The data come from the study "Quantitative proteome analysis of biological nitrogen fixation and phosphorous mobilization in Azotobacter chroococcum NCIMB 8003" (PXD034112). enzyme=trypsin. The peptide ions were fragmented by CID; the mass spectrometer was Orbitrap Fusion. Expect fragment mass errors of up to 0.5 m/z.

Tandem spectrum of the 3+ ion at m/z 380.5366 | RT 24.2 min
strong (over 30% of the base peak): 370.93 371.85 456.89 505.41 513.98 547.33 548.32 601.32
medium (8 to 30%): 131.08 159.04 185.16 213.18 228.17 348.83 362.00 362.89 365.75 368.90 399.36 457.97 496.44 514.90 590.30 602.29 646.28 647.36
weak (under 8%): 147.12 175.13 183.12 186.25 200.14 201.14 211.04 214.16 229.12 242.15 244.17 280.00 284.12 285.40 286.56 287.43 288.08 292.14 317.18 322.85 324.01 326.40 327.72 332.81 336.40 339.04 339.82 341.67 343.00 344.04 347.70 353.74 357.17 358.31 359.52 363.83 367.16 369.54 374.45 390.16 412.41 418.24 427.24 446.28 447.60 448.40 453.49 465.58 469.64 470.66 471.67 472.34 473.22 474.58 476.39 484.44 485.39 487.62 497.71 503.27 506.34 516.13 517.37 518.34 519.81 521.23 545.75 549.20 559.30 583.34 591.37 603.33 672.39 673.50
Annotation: 317.18 (y3 +AAR) | 159.04 (y3^2+) | 446.28 (y4 +E) | 348.83 (y6^2+ +LH) | 399.36 (y7^2+ +T) | 456.89 (y8^2+ +D) | 513.98 (y9^2+ +N) | 228.17 (b2 +LN)
Best match: LNDTLHEAAR (prob. 99%)
Elemental formula: C47H78N16O17; Bonds covered: 6 of 9; Neutral mass: 1138.588 Da; Order not fixed by the main ion series: L5-H6, A8-R10